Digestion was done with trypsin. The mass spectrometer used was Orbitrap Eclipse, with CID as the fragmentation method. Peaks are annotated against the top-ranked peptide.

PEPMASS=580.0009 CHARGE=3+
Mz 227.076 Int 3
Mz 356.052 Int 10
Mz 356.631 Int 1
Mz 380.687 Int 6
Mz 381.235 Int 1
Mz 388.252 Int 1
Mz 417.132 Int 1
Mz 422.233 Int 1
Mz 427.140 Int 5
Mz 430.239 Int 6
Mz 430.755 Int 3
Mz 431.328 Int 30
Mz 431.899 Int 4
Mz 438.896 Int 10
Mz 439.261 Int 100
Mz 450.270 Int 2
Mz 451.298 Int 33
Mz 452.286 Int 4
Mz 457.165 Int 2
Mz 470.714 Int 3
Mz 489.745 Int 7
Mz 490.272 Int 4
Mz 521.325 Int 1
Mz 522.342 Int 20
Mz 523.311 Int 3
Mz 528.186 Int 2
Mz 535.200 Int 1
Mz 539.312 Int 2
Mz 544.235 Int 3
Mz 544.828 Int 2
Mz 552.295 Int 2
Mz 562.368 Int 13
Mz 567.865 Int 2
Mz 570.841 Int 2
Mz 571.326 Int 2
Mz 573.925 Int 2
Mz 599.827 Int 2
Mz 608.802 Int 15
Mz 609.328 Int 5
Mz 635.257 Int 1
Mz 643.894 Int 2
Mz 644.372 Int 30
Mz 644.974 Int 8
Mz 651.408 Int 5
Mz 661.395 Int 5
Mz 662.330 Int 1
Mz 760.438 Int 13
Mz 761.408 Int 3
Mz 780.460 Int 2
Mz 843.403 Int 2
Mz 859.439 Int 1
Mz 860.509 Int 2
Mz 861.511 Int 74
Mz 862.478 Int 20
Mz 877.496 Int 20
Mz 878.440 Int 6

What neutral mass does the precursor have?
Taking the proton mass 1.00728 off the m/z and then multiplying by 3 gives 1736.981 Da.

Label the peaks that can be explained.
| m/z | ion |
|---|---|
| 522.342 | y2 |
| 651.408 | y3 |
| 780.460 | y4 |
| 877.496 | y5 |
| 439.261 | y5(2+) |
| 539.312 | y7(2+) |
| 661.395 | b4 |
| 760.438 | b5 |
| 861.511 | b6 |
| 860.509 | y5-NH3 |
| 430.239 | y5-H2O(2+) |
| 430.755 | y5-NH3(2+) |

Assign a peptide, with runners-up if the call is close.
[TMTpro]-VGAEVTPEEAK[TMTpro]
Confidence in the match: 99%
Close rivals: none